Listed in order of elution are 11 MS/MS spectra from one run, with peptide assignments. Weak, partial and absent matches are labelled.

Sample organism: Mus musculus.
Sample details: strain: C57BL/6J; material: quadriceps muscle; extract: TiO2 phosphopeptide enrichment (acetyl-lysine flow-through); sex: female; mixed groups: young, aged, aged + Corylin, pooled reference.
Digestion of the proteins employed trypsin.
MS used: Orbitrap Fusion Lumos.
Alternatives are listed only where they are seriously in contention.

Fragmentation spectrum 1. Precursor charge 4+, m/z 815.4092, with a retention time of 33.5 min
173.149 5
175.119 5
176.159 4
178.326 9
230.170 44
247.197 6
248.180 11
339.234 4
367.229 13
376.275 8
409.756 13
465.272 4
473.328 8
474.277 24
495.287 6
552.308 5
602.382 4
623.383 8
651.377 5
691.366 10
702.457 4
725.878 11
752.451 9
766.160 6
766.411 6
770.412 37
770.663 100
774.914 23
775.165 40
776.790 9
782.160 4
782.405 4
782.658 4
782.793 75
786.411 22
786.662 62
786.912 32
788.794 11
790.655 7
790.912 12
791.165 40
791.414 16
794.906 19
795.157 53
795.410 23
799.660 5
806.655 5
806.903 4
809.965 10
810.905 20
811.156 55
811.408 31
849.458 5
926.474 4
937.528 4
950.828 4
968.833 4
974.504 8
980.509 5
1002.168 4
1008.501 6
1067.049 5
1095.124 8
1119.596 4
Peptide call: (tmt)-HQGVMVGMGQK(tmt)DC(mmts)YVGDEAQSK(tmt)R with an M+2 precursor (70%); or (tmt)-HQGVMVGMGQ(deam)K(tmt)DC(mmts)YVGDEAQSK(tmt)R with an M+1 precursor (20%)
A deamidated peptide is hard to tell from a heavier isotope of the unmodified one.
Protein's organism: Mus musculus
Assigned peaks, assuming the first:
230.170,whole tag
474.277,y6 2+
409.756,y5 2+
367.229,b1
691.366,y10 2+
623.383,a4
495.287,b2
175.119,y1
552.308,b3
651.377,b4
465.272,y6-H2O 2+
339.234,a1
1119.596,y8
602.382,y3-NH3

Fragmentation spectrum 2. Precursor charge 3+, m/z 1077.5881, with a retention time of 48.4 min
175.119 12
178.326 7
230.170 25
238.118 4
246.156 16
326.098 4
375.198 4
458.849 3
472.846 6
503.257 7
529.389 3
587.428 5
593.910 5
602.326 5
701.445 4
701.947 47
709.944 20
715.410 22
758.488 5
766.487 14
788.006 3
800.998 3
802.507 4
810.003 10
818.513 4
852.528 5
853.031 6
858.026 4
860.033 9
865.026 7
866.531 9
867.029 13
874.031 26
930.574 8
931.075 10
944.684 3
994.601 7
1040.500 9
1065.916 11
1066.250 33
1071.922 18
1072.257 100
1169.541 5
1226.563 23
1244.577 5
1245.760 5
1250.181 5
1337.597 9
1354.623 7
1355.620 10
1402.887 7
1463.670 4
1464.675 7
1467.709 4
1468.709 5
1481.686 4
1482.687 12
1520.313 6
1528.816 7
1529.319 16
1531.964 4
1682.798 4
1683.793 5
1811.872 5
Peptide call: (tmt)-K(tmt)K(tmt)LETDISQIQ(-nh3)GEMEDIVQEAR (35%); or (tmt)-K(tmt)K(tmt)LETDISQ(-nh3)IQGEMEDIVQEAR (35%)
The site of the modification is ambiguous.
Assigned peaks, assuming the first:
701.947,b6 2+
230.170,whole tag
715.410,y6
1071.922,p-NH3 3+
246.156,y2
1529.319,b21 2+ isotope
175.119,y1
1482.687,y13-H2O
503.257,y4
1528.816,b21 2+
1402.887,b6
472.846,b2 2+
1520.313,b21-NH3 2+
587.428,b1
593.910,b4 2+
758.488,b7 2+
602.326,y5
375.198,y3
529.389,b3 2+
944.684,b2

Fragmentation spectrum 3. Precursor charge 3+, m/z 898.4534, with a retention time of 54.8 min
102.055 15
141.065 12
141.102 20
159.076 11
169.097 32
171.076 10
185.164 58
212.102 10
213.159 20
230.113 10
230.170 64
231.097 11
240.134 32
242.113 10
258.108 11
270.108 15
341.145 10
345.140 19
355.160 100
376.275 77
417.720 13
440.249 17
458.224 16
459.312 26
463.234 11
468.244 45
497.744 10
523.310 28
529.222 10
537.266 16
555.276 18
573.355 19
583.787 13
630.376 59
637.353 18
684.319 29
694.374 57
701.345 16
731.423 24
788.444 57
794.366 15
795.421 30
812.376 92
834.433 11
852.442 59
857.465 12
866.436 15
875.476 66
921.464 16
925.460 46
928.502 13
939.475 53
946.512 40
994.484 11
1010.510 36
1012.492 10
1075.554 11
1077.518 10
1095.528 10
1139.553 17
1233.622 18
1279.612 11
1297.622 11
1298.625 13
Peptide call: VIPAADLSEQISTAGTEASGTGNM(ox)K(tmt) (90%)
Precursor error: -1.7 ppm
Intensity explained: 71%
Bond coverage: 11 of 24
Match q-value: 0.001
Assigned peaks:
355.160,int. PAAD
376.275,y1
875.476,y7-CH4SO
230.170,whole tag
852.442,y6
630.376,y4-CH4SO
185.164,a2
788.444,y6-CH4SO
694.374,y4
939.475,y7
468.244,int. PAADL
946.512,y8-CH4SO
1010.510,y8
240.134,int. PAA
795.421,y5
523.310,y2
459.312,y2-CH4SO
731.423,y5-CH4SO
213.159,b2
345.140,int. SEQ
573.355,y3-CH4SO
555.276,int. PAADLS
1233.622,y11-CH4SO
637.353,y3
1139.553,y9
458.224,int. LSEQ
921.464,y7-H2O
102.055,immonium E
417.720,y6-H2O 2+
1298.625,y11 isotope
1297.622,y11
258.108,int. AAD
1075.554,y9-CH4SO
834.433,y6-H2O
1279.612,y11-H2O
230.113,int. TAG
212.102,int. TAG-H2O

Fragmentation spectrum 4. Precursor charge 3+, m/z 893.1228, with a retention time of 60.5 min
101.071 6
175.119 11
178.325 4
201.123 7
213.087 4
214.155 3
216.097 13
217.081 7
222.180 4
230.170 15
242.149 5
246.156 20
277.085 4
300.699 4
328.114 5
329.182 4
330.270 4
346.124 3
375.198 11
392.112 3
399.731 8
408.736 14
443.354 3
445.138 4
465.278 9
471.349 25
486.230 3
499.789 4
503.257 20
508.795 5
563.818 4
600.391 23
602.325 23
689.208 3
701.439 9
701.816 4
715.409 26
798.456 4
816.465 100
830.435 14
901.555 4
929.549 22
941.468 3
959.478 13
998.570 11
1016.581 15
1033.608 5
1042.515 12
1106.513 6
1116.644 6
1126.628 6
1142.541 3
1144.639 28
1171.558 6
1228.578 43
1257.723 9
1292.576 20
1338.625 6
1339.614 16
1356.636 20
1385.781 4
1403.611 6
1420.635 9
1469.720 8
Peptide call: K(tmt)LETDISQIQGEM(ox)EDIVQEAR (99%)
Precursor error: -0.5 ppm
Intensity explained: 93%
Bond coverage: 18 of 20
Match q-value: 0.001
Assigned peaks:
816.465,b5
1228.578,y11-CH4SO
1144.639,b8
715.409,y6
471.349,b2
600.391,b3
602.325,y5
929.549,b6
503.257,y4
246.156,y2
1356.636,y12-CH4SO
1292.576,y11
230.170,whole tag
1016.581,b7
830.435,y7
408.736,b5 2+
959.478,y8
216.097,int. SQ
1042.515,y9-CH4SO
175.119,y1
998.570,b7-H2O
375.198,y3
1257.723,b9
465.278,b6 2+
1420.635,y12
701.439,b4
399.731,b5-H2O 2+
1469.720,y13-CH4SO
217.081,int. TD
201.123,int. IS
1126.628,b8-H2O
1171.558,y10-CH4SO
1116.644,a8
1403.611,y12-NH3
1106.513,y9
101.071,immonium Q
508.795,b7 2+
328.114,int. ETD-H2O
242.149,int. QI
1385.781,b10
901.555,a6
499.789,b7-H2O 2+
277.085,int. EM(ox)
330.270,a1
563.818,b8-H2O 2+
798.456,b5-H2O
701.816,y12-H2O 2+
300.699,b3 2+
329.182,int. ISQ
214.155,int. QI-CO
346.124,int. ETD
486.230,y4-NH3
443.354,a2
392.112,int. M(ox)ED
941.468,y8-H2O

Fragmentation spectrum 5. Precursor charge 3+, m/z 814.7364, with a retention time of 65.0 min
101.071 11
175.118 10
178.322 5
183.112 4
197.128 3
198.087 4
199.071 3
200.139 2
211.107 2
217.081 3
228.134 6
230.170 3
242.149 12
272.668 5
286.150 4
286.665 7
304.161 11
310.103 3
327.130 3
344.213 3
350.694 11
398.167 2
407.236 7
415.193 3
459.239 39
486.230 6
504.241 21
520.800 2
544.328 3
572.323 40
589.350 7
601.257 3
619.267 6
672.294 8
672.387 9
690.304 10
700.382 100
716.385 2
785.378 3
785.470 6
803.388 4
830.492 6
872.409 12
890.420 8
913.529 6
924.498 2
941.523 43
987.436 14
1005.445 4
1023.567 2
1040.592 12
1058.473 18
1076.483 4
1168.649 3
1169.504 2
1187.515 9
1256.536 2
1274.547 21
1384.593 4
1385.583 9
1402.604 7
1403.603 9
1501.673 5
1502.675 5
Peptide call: not identified

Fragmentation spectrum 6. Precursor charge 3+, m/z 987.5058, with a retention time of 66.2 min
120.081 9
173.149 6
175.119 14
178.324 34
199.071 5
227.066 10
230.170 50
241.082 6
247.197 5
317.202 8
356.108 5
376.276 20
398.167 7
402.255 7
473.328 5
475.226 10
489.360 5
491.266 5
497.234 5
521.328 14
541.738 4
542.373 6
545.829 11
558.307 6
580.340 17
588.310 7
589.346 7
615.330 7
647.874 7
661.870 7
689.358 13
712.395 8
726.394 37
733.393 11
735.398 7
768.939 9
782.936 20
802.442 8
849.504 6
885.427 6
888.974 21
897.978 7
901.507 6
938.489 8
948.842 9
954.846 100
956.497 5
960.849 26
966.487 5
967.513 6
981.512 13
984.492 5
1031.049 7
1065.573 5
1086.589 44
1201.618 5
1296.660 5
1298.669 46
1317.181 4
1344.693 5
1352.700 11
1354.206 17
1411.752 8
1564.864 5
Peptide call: (tmt)-SSSLEK(tmt)S(ph)YELPDGQVITIGNER (99%)
Precursor error: +0.3 ppm
Intensity explained: 59%
Bond coverage: 14 of 21
Assigned peaks:
954.846,p-H3PO4 3+
230.170,whole tag
1298.669,y12
1086.589,y10
726.394,b9-H3PO4 2+
888.974,b12-H3PO4 2+
782.936,b10-H3PO4 2+
580.340,b7-H3PO4 2+
175.119,y1
689.358,y6
733.393,b5
545.829,b6 2+
475.226,y4
1411.752,y13
802.442,y7
317.202,b1
661.870,b8-H3PO4 2+
588.310,y5
1031.049,b15-H3PO4 2+
398.167,int. PDGQ
901.507,y8
491.266,b3
497.234,int. PDGQV
1065.573,y17-H3PO4 2+
1201.618,y11
1564.864,b10-H3PO4

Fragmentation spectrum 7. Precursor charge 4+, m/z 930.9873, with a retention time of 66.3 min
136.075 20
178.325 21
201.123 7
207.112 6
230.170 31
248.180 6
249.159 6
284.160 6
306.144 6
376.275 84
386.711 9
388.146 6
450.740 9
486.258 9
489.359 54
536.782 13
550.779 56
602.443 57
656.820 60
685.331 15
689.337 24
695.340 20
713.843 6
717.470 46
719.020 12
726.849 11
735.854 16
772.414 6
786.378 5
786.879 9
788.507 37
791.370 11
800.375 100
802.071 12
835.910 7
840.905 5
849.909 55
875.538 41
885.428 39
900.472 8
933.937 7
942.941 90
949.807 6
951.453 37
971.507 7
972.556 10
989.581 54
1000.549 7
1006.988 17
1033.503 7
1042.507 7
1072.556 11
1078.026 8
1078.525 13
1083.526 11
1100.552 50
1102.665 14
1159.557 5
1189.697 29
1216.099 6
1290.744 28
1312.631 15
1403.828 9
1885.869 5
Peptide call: QREEQAEPDGTEVADK(tmt)AAYLTSLNSADLLK(tmt) (90%)
Precursor error: -1.6 ppm
Intensity explained: 45%
Bond coverage: 14 of 29
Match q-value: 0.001
Protein's organism: Mus musculus
Assigned peaks:
376.275,y1
602.443,y3
989.581,y7
489.359,y2
717.470,y4
875.538,y6
788.507,y5
230.170,whole tag
1189.697,y9
1290.744,y10
695.340,b17 3+
136.075,immonium Y
1006.988,b16 2+
1102.665,y8
1078.525,b18 2+ isotope
719.020,b18 3+
972.556,y7-NH3
1403.828,y11
1078.026,b18 2+
201.123,int. SL
1042.507,b17 2+
1033.503,b17-H2O 2+
388.146,int. NSAD
1216.099,b20 2+
306.144,int. AAY
1159.557,b19 2+

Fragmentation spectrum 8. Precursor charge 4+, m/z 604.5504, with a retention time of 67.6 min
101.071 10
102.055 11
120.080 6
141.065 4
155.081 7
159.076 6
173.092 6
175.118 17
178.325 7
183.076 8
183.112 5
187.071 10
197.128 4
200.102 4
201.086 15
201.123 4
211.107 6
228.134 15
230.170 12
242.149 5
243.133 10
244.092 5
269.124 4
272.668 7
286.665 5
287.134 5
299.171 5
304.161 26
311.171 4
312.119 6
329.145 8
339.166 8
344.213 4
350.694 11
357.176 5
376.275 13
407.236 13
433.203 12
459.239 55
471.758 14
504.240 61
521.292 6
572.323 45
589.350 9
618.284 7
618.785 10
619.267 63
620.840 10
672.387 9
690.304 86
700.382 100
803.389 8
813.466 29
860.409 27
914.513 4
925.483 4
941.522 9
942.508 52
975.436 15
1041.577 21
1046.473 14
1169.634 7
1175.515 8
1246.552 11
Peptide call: (tmt)-NDLQLQ(deam)VQAEADGLADAEER (99%)
Precursor error: -1.6 ppm
Intensity explained: 82%
Bond coverage: 19 of 19
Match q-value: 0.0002
Protein's organism: Mus musculus
Assigned peaks:
700.382,b4
690.304,y6
619.267,y5
504.240,y4
459.239,b2
942.508,b6
572.323,b3
813.466,b5
860.409,y8
304.161,y2
1041.577,b7
175.118,y1
201.086,int. AE
228.134,int. VQ
975.436,y9
1046.473,y10
433.203,y3
230.170,whole tag
102.055,immonium E
1246.552,y12
243.133,int. LQ(deam)
187.071,int. AD
101.071,immonium Q
672.387,a4
1175.515,y11
183.076,int. AE-H2O
803.389,y7
329.145,int. QAE
1169.634,b8
159.076,int. AD-CO
173.092,int. AE-CO
242.149,int. LQ
299.171,int. VQA
287.134,y2-NH3
244.092,int. ADG
357.176,int. DLQ
914.513,a6
200.102,int. QA
344.213,b1
925.483,b6-NH3

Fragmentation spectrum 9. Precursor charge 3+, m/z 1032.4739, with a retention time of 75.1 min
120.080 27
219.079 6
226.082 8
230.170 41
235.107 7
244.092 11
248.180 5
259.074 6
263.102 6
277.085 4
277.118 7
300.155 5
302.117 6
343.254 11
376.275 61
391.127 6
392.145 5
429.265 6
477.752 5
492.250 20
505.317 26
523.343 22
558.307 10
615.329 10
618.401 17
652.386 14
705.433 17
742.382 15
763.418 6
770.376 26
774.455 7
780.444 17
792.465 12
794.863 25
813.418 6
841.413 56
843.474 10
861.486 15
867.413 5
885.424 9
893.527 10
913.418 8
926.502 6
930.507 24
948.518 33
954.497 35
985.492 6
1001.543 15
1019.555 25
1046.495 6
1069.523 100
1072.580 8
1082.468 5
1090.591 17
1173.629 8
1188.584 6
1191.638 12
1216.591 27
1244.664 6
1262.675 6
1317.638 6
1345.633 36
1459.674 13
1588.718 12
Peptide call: (tmt)-LC(mmts)YVALDFEQEM(ox)ATAASS(ph)SSLEK(tmt) with an M+2 precursor (75%); or (tmt)-LC(mmts)YVALDFEQEM(ox)ATAASSS(ph)SLEK(tmt) with an M+2 precursor (10%); or (tmt)-LC(mmts)YVALDFEQEM(ox)ATAAS(ph)SSSLEK(tmt) with an M+2 precursor (5%)
The site of the modification is ambiguous.
Assigned peaks, assuming the first:
376.275,y1
230.170,whole tag
948.518,y7-H3PO4
120.080,immonium F
505.317,y2
1019.555,y8-H3PO4
492.250,b2
705.433,y4
618.401,y3
1090.591,y9-H3PO4
861.486,y6-H3PO4
792.465,y5
1191.638,y10-H3PO4
343.254,b1
774.455,y5-H2O
1262.675,y11-H3PO4
1046.495,y7
300.155,int. ALD
392.145,int. DFE

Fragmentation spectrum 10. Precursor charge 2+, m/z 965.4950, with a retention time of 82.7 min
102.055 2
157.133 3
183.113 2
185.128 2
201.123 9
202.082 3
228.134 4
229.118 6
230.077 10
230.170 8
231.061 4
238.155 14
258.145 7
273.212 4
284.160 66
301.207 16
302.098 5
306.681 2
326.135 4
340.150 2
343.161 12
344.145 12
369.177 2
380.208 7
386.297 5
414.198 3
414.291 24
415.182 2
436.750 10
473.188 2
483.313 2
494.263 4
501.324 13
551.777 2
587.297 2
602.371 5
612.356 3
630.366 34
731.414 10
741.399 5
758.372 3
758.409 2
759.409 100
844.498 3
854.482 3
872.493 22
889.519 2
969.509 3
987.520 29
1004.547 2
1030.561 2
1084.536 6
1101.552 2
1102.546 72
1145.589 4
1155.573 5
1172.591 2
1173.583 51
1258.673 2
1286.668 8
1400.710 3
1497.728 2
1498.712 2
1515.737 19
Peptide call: unassigned

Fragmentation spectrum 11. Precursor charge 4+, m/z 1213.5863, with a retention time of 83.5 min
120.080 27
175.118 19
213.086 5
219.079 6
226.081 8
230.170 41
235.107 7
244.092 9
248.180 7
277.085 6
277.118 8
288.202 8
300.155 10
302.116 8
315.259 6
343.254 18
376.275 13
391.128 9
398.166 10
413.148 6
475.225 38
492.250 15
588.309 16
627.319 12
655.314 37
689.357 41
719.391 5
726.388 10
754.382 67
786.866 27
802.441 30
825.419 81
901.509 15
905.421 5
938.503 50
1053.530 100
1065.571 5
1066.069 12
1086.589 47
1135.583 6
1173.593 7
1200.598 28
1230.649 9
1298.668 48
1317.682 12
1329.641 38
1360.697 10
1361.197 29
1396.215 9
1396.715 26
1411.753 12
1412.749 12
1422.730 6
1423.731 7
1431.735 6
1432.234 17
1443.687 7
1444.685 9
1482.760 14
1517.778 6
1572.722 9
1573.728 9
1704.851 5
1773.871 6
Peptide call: (tmt)-LC(mmts)YVALDFEQEMATAASSSSLEK(tmt)S(ph)YELPDGQVITIGNER with an M+2 precursor (35%); or (tmt)-LC(mmts)YVALDFEQEMATAAS(ph)SSSLEK(tmt)SYELPDGQVITIGNER with an M+2 precursor (15%); or (tmt)-LC(mmts)YVALDFEQEMATAASS(ph)SSLEK(tmt)SYELPDGQVITIGNER with an M+2 precursor (15%); or (tmt)-LC(mmts)YVALDFEQEMATAASSS(ph)SLEK(tmt)SYELPDGQVITIGNER with an M+2 precursor (15%)
The site of the modification is ambiguous.
Assigned peaks, assuming the first:
1053.530,b7
825.419,b5
754.382,b4
938.503,b6
1298.668,y12
1086.589,y10
689.357,y6
230.170,whole tag
475.225,y4
1329.641,b9
655.314,b3
802.441,y7
1361.197,y23-H3PO4 2+ isotope
1200.598,b8
120.080,immonium F
1396.715,y24-H3PO4 2+ isotope
175.118,y1
343.254,b1
1432.234,y25-H3PO4 2+ isotope
588.309,y5
492.250,b2
901.509,y8
627.319,a3
1066.069,y17-H3PO4 2+ isotope
1412.749,y13 isotope
1411.753,y13
398.166,int. PDGQ
300.155,int. ALD
1360.697,y23-H3PO4 2+
726.388,a4
1573.728,b24 2+
1396.215,y24-H3PO4 2+
244.092,int. NE
226.081,int. NE-H2O
277.118,int. FE
1517.778,y27-H3PO4 2+
1431.735,y25-H3PO4 2+
315.259,a1
213.086,int. PD
1065.571,y17-H3PO4 2+